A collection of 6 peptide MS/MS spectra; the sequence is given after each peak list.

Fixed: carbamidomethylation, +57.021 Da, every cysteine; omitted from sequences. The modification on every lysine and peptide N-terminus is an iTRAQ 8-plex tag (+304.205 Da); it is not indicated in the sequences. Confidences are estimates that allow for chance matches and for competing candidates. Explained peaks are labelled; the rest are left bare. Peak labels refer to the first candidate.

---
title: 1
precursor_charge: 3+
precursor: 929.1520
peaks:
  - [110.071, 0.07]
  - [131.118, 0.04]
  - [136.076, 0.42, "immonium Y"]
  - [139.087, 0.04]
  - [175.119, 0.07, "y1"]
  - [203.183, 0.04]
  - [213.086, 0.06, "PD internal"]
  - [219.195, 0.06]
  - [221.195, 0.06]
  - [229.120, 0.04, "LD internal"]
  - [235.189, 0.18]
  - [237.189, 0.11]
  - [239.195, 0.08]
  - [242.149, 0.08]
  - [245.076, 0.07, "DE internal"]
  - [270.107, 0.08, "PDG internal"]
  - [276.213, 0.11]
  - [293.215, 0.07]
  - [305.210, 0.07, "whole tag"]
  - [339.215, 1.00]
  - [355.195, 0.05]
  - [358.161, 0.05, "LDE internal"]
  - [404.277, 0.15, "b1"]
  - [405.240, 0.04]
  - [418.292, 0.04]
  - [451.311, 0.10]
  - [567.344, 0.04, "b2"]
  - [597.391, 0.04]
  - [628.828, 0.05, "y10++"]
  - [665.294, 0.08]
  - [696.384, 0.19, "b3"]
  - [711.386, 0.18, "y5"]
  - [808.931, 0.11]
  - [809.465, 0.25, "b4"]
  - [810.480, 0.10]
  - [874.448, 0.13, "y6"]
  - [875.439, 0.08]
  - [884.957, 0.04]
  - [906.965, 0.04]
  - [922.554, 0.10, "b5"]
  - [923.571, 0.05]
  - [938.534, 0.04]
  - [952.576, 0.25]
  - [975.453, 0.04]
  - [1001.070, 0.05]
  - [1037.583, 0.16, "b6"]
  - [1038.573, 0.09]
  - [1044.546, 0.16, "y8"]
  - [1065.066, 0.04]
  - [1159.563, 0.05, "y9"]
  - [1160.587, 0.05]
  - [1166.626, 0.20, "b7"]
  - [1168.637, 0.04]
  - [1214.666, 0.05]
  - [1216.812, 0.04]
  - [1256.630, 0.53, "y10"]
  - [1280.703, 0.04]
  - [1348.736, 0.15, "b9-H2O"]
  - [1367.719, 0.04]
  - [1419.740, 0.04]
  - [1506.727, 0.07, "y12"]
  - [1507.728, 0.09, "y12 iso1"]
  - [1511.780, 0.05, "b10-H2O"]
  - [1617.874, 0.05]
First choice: VYEILDEISYPDGLYPYYLR (99%)
PTMs: only the fixed ones | Source protein: alpha-1,2-Mannosidase (PTTT1_LOCUS30248, A0A8J9SZ04) | Taxon: Phaeodactylum tricornutum

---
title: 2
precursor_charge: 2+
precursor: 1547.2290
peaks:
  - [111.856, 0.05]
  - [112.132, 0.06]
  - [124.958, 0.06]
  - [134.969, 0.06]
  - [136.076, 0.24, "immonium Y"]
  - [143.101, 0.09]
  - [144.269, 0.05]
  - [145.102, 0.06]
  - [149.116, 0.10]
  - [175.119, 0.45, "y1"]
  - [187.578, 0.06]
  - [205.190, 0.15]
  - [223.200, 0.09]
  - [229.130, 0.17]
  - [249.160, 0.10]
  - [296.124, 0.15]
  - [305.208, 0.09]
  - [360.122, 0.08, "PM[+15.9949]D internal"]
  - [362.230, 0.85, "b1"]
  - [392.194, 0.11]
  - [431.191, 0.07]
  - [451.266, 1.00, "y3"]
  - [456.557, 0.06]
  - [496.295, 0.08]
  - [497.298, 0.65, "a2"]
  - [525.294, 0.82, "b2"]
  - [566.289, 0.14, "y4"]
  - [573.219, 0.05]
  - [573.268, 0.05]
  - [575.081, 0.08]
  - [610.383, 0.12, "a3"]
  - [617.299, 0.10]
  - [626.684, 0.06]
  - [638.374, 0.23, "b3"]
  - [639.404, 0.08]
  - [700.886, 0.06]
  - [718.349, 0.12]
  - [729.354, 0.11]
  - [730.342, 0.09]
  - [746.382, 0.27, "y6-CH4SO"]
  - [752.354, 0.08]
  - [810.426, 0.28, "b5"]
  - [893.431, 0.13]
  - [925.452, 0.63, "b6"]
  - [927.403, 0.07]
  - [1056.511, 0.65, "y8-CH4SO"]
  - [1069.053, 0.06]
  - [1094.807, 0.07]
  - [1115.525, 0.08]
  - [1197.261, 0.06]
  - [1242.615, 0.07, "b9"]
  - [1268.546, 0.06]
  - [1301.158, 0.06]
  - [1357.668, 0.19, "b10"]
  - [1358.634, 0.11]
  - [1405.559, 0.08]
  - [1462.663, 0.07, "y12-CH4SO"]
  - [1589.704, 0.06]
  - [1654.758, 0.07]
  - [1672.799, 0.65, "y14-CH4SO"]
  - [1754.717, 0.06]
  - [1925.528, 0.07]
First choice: GYIGDDIGFDPLGFSDYFPM[+15.9949]DYLR (90%)
PTMs: oxidation on M20 | Source protein: Protein fucoxanthin chlorophyll a/c protein (Lhcr12, B7FQE0) | Taxon: Phaeodactylum tricornutum

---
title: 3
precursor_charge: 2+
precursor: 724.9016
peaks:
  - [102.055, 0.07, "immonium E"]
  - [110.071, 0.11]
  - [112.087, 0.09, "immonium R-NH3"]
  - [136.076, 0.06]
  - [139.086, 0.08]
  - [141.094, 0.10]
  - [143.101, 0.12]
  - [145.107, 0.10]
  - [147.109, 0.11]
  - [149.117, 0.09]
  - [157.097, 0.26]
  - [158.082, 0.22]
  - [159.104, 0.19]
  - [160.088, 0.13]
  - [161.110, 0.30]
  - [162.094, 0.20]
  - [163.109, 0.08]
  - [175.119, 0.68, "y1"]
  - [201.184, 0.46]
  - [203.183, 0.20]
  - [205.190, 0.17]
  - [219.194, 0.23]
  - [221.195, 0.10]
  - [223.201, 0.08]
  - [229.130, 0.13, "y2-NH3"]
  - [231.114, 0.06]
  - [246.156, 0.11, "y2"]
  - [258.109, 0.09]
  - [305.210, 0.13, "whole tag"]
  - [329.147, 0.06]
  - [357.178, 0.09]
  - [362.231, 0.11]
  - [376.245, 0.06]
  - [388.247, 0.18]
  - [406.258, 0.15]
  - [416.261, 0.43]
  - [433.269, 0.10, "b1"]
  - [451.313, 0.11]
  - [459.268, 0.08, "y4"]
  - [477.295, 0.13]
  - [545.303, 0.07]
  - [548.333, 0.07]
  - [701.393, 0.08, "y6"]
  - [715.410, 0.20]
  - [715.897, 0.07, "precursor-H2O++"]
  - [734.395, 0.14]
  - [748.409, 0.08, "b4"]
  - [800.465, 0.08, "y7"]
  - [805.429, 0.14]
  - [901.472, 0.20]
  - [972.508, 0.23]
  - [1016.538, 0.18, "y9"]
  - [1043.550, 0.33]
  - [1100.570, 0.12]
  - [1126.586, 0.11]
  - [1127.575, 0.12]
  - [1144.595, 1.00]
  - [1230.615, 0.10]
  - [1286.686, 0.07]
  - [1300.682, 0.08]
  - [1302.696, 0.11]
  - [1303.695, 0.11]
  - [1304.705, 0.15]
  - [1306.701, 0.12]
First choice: QSEVLENVAR (99%)
PTMs: only the fixed ones | Source protein: Conserved oligomeric Golgi complex subunit 5 helical domain-containing protein (PTTT1_LOCUS2179, A0A8J9RZ74) | Taxon: Phaeodactylum tricornutum

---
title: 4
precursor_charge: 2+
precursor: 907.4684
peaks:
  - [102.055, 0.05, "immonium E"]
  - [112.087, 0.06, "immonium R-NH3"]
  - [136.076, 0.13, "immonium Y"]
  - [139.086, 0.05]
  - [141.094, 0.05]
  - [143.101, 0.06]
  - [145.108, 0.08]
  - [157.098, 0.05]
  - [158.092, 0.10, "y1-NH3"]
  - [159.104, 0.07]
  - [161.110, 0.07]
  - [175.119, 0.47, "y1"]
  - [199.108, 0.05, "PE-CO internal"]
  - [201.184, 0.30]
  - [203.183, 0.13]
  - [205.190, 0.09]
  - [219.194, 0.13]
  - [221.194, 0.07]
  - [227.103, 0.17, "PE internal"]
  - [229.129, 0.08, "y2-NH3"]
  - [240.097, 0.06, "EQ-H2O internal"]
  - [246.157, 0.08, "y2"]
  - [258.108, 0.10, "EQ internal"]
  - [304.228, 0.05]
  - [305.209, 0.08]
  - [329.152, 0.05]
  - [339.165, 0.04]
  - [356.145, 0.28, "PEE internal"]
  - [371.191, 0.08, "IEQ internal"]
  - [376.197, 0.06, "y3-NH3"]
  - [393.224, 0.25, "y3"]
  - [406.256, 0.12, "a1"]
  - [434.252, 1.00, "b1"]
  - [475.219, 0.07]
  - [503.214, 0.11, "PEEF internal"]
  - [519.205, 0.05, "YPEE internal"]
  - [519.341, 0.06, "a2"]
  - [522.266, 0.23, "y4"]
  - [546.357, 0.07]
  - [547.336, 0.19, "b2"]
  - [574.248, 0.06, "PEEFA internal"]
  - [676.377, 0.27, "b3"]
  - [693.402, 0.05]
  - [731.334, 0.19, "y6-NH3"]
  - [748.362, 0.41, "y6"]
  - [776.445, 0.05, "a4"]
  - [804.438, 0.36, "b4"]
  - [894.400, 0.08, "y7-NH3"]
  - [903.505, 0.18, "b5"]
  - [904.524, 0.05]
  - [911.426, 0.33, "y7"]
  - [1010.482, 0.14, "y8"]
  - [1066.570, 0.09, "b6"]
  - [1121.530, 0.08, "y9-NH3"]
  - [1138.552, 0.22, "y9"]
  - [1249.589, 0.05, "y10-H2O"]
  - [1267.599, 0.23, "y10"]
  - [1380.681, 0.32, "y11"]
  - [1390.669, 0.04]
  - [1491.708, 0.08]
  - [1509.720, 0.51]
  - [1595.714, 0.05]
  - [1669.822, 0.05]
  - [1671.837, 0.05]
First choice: EIEQVYPEEFAR (99%)
PTMs: only the fixed ones | Source protein: Bifunctional 6-phosphofructo-2-kinase (PF2K1, B7FPH5) | Taxon: Phaeodactylum tricornutum

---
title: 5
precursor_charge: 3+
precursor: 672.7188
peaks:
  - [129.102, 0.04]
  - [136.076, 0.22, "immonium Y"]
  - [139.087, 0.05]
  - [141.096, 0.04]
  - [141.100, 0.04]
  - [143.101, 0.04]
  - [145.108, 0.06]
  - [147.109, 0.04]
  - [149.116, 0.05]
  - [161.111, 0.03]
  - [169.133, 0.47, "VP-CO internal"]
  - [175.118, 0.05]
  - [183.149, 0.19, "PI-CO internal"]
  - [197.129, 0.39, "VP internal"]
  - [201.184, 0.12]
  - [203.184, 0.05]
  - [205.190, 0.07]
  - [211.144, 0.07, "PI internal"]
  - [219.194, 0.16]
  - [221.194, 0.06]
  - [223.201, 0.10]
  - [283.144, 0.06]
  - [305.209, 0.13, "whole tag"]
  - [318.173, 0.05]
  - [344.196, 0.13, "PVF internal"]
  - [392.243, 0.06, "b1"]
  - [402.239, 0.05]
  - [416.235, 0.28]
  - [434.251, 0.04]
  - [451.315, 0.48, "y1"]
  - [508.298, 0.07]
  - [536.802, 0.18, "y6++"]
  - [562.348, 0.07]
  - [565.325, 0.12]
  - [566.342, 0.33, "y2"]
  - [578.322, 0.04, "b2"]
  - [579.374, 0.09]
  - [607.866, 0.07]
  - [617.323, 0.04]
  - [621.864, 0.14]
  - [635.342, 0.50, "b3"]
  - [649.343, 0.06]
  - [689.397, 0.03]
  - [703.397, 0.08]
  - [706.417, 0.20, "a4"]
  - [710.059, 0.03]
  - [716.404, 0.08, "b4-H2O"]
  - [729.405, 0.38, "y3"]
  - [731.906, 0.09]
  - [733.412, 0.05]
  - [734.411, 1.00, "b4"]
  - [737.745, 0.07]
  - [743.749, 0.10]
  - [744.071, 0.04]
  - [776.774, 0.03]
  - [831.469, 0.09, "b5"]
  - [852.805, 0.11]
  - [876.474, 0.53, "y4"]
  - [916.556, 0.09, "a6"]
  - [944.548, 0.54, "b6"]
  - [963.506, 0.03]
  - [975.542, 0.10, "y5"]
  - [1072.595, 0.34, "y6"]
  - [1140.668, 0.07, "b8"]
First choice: SWGVPIPVFYDK (99%)
PTMs: only the fixed ones | Source protein: isoleucine--tRNA ligase (PTTT1_LOCUS362, A0A8J9WZV3) | Taxon: Phaeodactylum tricornutum

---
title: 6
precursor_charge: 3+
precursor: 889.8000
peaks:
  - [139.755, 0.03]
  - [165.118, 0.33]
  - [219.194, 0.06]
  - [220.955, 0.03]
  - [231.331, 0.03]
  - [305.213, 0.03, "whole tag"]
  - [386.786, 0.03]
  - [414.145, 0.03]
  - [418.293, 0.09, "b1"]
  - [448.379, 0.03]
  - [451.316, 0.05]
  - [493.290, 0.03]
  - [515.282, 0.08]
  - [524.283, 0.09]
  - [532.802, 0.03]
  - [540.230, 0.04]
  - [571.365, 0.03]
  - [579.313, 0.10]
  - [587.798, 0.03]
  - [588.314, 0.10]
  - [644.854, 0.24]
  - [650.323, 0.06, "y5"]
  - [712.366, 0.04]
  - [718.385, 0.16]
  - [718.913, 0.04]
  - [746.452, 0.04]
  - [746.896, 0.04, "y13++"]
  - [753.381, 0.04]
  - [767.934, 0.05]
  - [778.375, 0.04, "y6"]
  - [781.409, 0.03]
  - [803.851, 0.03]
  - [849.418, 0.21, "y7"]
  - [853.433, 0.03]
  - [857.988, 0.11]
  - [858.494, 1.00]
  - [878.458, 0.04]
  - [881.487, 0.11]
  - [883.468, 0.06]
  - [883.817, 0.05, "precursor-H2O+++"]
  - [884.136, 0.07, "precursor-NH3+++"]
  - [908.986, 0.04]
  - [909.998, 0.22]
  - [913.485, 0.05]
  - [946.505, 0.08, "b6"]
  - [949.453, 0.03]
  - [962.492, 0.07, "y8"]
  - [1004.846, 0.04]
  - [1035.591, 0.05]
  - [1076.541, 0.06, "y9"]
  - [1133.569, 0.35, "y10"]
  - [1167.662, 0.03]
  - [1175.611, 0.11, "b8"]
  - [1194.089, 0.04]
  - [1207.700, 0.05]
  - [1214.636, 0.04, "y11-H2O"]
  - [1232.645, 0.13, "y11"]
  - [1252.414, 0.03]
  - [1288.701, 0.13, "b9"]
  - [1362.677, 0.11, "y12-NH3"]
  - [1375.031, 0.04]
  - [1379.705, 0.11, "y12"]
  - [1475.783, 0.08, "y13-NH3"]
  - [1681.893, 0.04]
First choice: LNVDAETQLFVGNLAQSTTWR (99%)
PTMs: only the fixed ones | Source protein: RRM domain-containing protein (PHATRDRAFT_51303, B7GER2) | Taxon: Phaeodactylum tricornutum

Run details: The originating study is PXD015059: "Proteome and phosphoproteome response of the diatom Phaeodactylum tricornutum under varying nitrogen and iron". Biological source: Phaeodactylum tricornutum. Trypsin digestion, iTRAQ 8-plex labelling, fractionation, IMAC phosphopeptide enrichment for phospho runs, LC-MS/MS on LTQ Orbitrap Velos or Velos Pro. Enzyme: trypsin. Run on LTQ Orbitrap Velos.